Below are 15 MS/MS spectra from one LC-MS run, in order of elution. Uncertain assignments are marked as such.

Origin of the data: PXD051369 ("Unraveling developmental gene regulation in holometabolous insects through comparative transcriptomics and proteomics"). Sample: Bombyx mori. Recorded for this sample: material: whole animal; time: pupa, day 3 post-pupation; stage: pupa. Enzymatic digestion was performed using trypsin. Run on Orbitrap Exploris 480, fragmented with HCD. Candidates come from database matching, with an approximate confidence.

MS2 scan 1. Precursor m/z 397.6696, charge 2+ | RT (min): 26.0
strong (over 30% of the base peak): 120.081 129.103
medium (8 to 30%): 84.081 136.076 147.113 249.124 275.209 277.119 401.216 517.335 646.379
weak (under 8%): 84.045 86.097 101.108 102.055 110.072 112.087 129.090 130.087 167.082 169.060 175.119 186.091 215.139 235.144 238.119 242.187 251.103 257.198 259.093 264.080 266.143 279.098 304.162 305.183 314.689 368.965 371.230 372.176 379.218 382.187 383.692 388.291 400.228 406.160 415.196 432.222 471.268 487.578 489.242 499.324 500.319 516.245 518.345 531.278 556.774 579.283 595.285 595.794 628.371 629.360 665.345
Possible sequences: no reliable match
Neutral mass: 793.325 Da

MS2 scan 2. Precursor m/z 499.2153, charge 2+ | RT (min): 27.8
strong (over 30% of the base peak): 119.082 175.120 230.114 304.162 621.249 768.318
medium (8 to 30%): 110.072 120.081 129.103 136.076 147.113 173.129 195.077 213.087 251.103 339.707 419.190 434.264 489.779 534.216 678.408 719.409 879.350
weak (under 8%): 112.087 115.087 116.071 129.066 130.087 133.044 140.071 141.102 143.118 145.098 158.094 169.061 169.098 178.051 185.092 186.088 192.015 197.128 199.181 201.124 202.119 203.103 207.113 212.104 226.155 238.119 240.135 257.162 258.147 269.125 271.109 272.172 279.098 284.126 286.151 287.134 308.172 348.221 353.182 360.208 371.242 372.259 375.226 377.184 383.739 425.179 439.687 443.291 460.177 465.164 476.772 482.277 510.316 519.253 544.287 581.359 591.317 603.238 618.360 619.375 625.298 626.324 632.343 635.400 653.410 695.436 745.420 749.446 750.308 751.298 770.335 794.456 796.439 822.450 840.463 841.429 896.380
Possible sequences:
* TQFSDDER, 99%
Chemical formula: C40H60N12O18; Calculated monoisotopic mass: 996.4149 Da; Precursor mass error: +1.2 ppm; Intensity explained: 46%; Backbone bonds with an ion: 7 of 7; Neutral mass: 996.416 Da
Annotation:
immonium R-NH3 112.087
immonium F 120.081
y1-NH3 158.094
y1 175.120
a2 202.119
b2-H2O 212.104
b2-NH3 213.087
b2 230.114
y2-H2O 286.151
y2-NH3 287.134
y2 304.162
b3 377.184
y3 419.190
y7-H2O++ 439.687
int(FSDD) 465.164
y4 534.216
y5-H2O 603.238
y5 621.249
y6-H2O 750.308
y6-NH3 751.298
y6 768.318
y7-NH3 879.350
y7 896.380

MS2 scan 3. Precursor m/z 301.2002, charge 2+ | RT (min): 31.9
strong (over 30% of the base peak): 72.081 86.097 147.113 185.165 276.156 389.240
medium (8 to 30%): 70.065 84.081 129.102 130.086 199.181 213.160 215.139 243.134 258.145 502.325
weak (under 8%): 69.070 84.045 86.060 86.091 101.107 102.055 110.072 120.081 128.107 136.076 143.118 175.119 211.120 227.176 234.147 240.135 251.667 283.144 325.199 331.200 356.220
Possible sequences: no confident match
Neutral mass: 600.386 Da

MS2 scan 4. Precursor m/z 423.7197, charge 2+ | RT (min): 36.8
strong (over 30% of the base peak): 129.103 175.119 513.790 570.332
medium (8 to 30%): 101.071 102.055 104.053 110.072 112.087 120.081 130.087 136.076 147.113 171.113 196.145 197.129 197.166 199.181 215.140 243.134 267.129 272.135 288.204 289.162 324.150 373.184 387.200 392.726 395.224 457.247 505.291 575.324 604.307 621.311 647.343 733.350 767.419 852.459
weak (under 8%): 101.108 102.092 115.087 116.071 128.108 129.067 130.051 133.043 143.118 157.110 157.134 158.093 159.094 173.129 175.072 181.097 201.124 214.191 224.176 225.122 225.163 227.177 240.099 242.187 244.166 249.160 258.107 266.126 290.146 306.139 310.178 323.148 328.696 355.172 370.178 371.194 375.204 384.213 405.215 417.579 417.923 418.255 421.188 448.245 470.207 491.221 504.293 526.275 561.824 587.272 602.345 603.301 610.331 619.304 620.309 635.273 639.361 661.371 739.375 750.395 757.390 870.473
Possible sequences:
* LELSDNR, 75%
Neutral mass: 845.425 Da
Annotation:
immonium E 102.055
immonium R-NH3 112.087
y1-H2O 157.110
y1-NH3 158.093
y1 175.119
a2 215.140
b2-H2O 225.122
b2 243.134
y2-NH3 272.135
y2 289.162
y4 491.221
y5 604.307
y6 733.350

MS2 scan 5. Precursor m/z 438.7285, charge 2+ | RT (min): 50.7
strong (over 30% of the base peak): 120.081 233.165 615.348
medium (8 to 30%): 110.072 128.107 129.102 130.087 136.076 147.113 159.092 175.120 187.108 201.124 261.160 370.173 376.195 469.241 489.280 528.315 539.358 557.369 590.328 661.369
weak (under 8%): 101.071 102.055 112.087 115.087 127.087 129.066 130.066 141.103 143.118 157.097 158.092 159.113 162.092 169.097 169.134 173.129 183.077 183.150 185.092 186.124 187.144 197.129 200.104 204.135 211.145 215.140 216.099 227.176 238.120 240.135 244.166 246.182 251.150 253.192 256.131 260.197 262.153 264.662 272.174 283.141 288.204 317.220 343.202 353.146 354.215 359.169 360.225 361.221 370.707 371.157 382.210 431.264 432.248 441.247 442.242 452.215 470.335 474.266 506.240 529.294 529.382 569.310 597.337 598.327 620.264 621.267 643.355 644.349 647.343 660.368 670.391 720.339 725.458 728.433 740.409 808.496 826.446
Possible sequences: unidentified
Neutral mass: 875.442 Da
Some peaks fit a peptide that may have been co-isolated: FISPANVK (2+), giving y1 147.113, y2 246.182, b2 261.160, y3 360.225, y4 431.264, y5 528.315, y6 615.348, y7 728.433

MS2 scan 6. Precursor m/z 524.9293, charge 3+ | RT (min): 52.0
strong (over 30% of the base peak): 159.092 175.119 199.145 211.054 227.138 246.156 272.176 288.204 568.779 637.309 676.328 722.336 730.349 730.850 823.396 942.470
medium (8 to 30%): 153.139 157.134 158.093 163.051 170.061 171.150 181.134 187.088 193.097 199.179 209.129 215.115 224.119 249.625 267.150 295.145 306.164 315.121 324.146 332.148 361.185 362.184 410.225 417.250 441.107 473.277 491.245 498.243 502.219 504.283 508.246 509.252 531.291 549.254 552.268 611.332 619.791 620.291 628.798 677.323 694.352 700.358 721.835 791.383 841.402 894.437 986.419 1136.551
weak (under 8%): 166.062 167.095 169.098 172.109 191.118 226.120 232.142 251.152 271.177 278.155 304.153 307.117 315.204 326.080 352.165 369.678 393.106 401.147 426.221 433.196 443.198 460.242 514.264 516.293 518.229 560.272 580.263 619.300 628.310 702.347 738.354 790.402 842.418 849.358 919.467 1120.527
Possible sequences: unassigned
Neutral mass: 1571.766 Da

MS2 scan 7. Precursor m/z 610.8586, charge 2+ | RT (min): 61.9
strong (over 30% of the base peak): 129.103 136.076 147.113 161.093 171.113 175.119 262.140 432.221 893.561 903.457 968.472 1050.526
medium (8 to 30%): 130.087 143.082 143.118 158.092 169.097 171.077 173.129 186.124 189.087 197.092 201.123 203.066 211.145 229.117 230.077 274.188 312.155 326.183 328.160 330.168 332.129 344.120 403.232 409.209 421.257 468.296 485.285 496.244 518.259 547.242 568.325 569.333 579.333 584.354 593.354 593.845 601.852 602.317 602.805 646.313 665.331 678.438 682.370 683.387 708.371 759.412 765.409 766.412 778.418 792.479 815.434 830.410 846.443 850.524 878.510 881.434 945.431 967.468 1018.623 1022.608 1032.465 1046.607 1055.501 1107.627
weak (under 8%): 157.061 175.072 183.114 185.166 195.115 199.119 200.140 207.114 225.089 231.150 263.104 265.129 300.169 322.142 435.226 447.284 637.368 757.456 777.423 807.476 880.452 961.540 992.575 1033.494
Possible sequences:
* IDTVNPIHALK, 70%
Neutral mass: 1219.703 Da
Annotation:
y1-H2O 129.103
y1-NH3 130.087
y1 147.113
a2 201.123
b2 229.117
b3-H2O 312.155
b3 330.168
y4 468.296
parent-H2O++ 601.852
y6 678.438
y7 792.479
y9 992.575
y10 1107.627

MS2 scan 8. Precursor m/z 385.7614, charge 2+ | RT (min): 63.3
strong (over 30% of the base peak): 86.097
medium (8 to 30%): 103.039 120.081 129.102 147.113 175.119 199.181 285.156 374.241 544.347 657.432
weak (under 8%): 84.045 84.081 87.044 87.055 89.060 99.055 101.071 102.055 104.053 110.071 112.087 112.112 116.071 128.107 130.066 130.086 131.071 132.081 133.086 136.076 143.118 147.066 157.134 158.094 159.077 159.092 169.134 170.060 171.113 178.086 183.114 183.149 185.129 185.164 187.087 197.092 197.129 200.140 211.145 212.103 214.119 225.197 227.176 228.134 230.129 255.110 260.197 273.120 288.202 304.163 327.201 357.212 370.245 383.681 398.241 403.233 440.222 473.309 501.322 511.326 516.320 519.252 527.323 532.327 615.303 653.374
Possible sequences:
* ILAVNLK, 95%
Chemical formula: C36H67N9O9; Calculated monoisotopic mass: 769.5062 Da; Precursor mass error: +2.7 ppm; Intensity explained: 66%; Backbone bonds with an ion: 6 of 6; Neutral mass: 769.508 Da
Annotation:
immonium K-NH3 84.081
immonium L/I 86.097
immonium N 87.055
y1-H2O 129.102
y1-NH3 130.086
int(AV-CO) 143.118
y1 147.113
int(LA-CO) 157.134
int(AV) 171.113
int(LA) 185.129
a2 199.181
int(NL-CO) 200.140
int(VN) 214.119
b2 227.176
int(NL) 228.134
y2 260.197
int(AVN) 285.156
int(VNL) 327.201
y3-NH3 357.212
y3 374.241
int(LAVN) 398.241
y4 473.309
b5 511.326
y5-NH3 527.323
y5 544.347
y6 657.432

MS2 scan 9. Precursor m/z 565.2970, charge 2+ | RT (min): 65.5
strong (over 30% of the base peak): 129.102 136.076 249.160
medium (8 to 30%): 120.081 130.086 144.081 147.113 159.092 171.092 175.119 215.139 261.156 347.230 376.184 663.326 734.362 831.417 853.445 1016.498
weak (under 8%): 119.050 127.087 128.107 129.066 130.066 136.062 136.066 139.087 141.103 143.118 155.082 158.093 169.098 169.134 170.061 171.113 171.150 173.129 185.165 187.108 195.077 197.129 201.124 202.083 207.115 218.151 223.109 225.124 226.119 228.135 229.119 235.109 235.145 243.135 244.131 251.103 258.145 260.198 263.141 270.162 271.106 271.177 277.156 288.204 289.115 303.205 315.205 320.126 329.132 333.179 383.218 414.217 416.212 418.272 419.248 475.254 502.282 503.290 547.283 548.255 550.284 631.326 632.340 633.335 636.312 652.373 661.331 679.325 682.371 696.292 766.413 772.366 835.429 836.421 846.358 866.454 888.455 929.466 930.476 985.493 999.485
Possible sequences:
* LYSNSFASLK, 98%
Chemical formula: C52H80N12O16; Calculated monoisotopic mass: 1128.5815 Da; Precursor mass error: -1.8 ppm; Intensity explained: 44%; Backbone bonds with an ion: 7 of 9; Neutral mass: 1128.579 Da
Annotation:
immonium F 120.081
y1-H2O 129.102
y1-NH3 130.086
immonium Y 136.076
y1 147.113
a2 249.160
y2 260.198
int(SNS-H2O) 271.106
b2 277.156
int(SNS) 289.115
y3 347.230
y4 418.272
y6 652.373
y7 766.413
y8-H2O 835.429
y8-NH3 836.421
y8 853.445
y9-NH3 999.485

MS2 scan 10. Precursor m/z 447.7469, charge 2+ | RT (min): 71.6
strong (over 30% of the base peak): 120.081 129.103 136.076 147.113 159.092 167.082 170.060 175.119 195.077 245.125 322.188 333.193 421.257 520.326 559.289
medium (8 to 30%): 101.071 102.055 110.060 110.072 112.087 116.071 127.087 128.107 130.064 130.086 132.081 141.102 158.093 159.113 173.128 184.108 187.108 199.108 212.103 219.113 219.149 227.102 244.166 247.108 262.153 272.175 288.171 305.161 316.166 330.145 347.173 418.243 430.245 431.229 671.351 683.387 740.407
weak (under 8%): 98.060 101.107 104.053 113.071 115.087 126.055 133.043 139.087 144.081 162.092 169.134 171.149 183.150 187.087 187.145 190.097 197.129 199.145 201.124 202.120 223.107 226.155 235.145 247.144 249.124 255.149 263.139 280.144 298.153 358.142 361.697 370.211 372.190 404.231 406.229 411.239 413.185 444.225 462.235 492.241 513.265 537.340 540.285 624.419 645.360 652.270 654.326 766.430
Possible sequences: unassigned
Neutral mass: 893.479 Da

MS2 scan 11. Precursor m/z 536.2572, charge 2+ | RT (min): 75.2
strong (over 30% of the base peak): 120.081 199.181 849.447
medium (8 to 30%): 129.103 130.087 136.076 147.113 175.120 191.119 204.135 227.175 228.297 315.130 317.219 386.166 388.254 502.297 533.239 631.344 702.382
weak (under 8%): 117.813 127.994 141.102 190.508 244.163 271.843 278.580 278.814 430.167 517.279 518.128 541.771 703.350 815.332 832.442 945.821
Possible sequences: unassigned
Neutral mass: 1070.500 Da

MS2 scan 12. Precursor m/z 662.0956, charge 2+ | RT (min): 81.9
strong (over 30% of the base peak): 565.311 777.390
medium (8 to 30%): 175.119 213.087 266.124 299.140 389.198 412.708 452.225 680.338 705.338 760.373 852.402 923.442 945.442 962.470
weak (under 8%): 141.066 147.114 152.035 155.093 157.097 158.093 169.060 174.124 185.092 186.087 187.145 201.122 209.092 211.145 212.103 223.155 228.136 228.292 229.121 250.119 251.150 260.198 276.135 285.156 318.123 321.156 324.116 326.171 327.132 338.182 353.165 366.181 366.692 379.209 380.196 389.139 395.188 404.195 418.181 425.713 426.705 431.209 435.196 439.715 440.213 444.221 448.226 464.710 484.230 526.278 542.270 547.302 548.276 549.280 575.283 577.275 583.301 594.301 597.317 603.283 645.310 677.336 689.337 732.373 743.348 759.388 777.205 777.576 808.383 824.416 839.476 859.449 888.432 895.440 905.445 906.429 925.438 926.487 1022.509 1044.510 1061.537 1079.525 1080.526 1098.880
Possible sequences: no peptide assigned
Neutral mass: 1322.177 Da
Some peaks fit a peptide that may have been co-isolated: YYLHQFAVGQPDLNYR (3+), giving y1 175.119, b2 327.132, y2 338.182, y3 452.225, y4 565.311, b4 577.275, y5 680.338, b5 705.338, y6 777.390, b6 852.402, y7 905.445, b7 923.442, y8 962.470, b8 1022.509, y9 1061.537, b9 1079.525

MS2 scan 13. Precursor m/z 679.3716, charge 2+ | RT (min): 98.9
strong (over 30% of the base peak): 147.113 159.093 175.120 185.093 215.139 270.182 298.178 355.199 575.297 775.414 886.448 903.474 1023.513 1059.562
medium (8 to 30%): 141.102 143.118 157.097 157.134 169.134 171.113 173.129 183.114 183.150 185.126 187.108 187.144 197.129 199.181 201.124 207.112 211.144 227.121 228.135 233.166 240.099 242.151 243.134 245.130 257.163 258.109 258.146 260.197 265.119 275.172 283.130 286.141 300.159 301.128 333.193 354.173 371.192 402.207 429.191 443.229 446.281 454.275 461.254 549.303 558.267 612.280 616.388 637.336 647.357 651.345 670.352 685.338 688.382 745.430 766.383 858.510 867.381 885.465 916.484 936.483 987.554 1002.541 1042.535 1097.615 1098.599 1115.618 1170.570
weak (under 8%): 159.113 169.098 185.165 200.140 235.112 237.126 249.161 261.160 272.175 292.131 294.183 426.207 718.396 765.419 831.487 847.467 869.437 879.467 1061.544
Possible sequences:
* IEQEIEGLLWK, 98%
Chemical formula: C63H100N14O19; Calculated monoisotopic mass: 1356.7289 Da; Precursor mass error: -0.2 ppm; Intensity explained: 20%; Backbone bonds with an ion: 8 of 10; Neutral mass: 1356.729 Da
Annotation:
y1 147.113
immonium W 159.093
a2 215.139
b2 243.134
y2 333.193
b3-NH3 354.173
b3 371.192
y3 446.281
y9-H2O++ 549.303
y5 616.388
y6 745.430
y7 858.510
y8 987.554
y9-H2O 1097.615
y9-NH3 1098.599
y9 1115.618

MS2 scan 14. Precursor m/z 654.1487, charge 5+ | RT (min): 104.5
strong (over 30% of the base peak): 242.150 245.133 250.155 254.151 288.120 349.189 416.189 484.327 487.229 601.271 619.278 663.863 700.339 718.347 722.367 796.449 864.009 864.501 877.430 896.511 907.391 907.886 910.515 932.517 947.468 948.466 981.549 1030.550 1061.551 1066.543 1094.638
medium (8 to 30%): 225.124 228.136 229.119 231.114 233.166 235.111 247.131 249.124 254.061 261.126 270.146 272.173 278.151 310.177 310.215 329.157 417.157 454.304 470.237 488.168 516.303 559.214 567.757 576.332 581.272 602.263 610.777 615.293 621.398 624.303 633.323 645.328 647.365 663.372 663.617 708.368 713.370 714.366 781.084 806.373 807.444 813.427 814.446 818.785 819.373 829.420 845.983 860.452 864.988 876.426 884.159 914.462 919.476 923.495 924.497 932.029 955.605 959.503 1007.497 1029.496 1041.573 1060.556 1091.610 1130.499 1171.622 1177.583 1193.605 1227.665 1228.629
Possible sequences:
* SITDAEPVLC[Carbamidomethyl]VAFHPLGDHIIASTTHPVIR, 90%
Chemical formula: C146H232N40O43S; Calculated monoisotopic mass: 3265.6918 Da; Precursor mass error: +4.7 ppm; Intensity explained: 14%; Backbone bonds with an ion: 10 of 29; Neutral mass: 3265.707 Da
Annotation:
y4 484.327
y16+++ 576.332
y21+++ 781.084
y22+++ 818.785
y24+++ 884.159
y8 910.515
y17++ 932.517
y9 981.549
y19++ 1041.573
y10 1094.638
y22++ 1227.665
Probably co-isolated: IMIAYVEYFR (2+), giving b2 245.133, y5 713.370, y6 876.426, y7 947.468, y8 1060.556

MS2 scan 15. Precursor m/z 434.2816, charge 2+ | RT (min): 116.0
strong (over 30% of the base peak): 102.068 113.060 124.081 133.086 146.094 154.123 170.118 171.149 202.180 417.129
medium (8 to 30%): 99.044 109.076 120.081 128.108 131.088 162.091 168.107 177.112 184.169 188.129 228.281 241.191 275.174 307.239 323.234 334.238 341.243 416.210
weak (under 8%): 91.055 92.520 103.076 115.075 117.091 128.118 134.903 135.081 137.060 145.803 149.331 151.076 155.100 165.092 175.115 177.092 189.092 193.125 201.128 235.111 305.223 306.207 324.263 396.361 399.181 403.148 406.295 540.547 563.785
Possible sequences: no confident match
Neutral mass: 866.549 Da